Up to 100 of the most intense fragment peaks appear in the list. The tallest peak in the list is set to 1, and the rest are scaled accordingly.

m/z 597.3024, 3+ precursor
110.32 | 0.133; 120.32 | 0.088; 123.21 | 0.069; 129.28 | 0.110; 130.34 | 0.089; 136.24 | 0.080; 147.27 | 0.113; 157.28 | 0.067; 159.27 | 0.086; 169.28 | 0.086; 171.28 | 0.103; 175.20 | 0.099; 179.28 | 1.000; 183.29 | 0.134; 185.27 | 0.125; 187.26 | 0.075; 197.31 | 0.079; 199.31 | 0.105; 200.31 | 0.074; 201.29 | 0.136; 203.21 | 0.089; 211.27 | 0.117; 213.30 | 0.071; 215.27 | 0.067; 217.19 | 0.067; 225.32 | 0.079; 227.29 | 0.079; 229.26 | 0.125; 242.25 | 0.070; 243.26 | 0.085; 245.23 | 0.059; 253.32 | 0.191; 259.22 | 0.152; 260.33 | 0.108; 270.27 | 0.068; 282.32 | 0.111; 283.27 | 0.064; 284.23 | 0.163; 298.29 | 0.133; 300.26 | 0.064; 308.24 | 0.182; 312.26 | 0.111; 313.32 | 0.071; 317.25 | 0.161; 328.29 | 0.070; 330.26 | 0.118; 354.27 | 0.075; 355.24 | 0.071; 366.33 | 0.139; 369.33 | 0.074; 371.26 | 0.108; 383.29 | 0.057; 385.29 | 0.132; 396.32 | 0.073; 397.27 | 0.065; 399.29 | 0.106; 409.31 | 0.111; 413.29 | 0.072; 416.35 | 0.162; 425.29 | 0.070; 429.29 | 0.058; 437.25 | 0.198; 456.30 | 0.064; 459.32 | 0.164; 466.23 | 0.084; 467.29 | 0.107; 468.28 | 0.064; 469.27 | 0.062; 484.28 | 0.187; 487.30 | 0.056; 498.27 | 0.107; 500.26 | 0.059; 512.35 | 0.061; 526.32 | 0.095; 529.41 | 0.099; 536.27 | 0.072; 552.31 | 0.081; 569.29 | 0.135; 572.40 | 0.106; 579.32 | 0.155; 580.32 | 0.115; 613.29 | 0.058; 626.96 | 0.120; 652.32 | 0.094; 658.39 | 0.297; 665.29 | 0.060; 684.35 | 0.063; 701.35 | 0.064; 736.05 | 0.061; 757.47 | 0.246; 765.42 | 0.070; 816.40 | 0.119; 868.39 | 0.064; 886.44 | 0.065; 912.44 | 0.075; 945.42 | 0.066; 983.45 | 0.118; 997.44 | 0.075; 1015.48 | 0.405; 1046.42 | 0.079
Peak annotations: y1 147.27, y4 459.32, y5 572.40, y6 701.35, y7 816.40, y8 945.42, y9 1046.42, b2 203.21, b4 399.29, y6-NH3 684.35, b6-H2O 613.29, y3-NH3 or a4 371.26
Hits:
- DSVPMTLTEDEIAQLK 0.90
Molecular formula: C76H128N18O29S; Intensity explained: 10%; Order not fixed by the main ion series: D1-S2, V3-P4, M5-L7, A13-L15

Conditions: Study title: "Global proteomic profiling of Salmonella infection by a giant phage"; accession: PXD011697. Sampled organism(s): Salmonella phage SPN3US. Enzyme: trypsin. Instrument for these spectra: Orbitrap Fusion Lumos. Fragment masses are of low resolution, good to about 0.5 m/z.